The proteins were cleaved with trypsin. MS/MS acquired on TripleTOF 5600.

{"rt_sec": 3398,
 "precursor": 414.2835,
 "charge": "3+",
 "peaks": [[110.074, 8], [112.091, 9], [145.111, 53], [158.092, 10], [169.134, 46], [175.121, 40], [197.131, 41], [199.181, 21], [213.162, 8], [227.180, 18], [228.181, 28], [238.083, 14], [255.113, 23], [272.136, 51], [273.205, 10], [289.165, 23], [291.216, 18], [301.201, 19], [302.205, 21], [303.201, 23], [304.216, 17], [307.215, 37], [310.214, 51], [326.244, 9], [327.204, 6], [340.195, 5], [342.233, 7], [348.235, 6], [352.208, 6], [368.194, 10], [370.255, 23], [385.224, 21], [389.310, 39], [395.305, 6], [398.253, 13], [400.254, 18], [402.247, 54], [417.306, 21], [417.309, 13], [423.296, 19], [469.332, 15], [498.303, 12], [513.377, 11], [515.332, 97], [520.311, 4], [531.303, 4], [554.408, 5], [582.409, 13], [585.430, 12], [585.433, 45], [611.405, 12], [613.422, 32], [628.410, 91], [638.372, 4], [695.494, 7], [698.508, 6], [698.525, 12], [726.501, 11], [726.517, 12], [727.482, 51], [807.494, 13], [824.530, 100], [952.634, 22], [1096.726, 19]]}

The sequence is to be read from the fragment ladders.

The precursor has m/z 414.2835 and charge 3+, which gives a neutral mass of 1239.829 Da.

y series, read from the C-terminus, starting from water plus a proton (19.018):
y1 175.121: +156.103 = R
y2 289.165: +114.044 = N
y3 402.247: +113.082 = L/I
y4 515.332: +113.085 = L/I
y5 628.410: +113.078 = L/I
y6 727.482: +99.072 = V
y7 824.530: +97.048 = P
Taking the last y ion from MH+ leaves 416.31 = K(+144.10) with the terminal +144.10

b ions in order from the N-terminus, measured from a proton (1.007):
b1 417.306: +416.299 = K(+144.10) with the terminal +144.10
b3 613.422: +196.116 = a gap, perhaps P + V
b4 726.517: +113.095 = L/I

It matches [iTRAQ4plex]-K[iTRAQ4plex]PVIIINR, which is 1239.827 Da by calculation. The steps do not tell L from I, so the letters chosen there are not shown by the ladders.

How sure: 0.99
Labelled peaks:
145.11  cleaved tag
158.09  y1-NH3
175.12  y1
213.16  internal VI
272.14  y2-NH3
289.17  y2
307.22  b3++
310.21  internal PVI
326.24  internal VII
385.22  y3-NH3
389.31  a1
402.25  y3
417.31  b1
423.30  internal PVII
498.30  y4-NH3
515.33  y4
585.43  a3
613.42  b3
628.41  y5
726.52  b4
727.48  y6
807.49  y7-NH3
824.53  y7